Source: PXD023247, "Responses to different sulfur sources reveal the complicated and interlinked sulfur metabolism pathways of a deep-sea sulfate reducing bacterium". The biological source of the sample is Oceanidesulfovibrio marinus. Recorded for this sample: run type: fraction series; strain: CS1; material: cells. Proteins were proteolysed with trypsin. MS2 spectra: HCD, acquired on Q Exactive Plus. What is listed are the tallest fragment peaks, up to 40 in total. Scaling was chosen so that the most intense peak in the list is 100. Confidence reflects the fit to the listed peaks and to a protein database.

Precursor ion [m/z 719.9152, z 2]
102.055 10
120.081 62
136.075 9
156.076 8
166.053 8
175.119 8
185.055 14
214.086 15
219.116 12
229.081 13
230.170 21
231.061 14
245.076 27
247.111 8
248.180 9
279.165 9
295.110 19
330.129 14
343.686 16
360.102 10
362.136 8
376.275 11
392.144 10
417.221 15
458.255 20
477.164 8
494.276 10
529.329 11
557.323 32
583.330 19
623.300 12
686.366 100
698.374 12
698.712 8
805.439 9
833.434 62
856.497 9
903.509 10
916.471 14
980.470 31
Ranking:
1. [TMT6plex]-LEAVVN[Deamidated]GHTLR (30%)
Peak assignments:
- E immonium, 102.055
- y1, 175.119
- intact tag, 230.170
- y5, 583.330
- b6, 856.497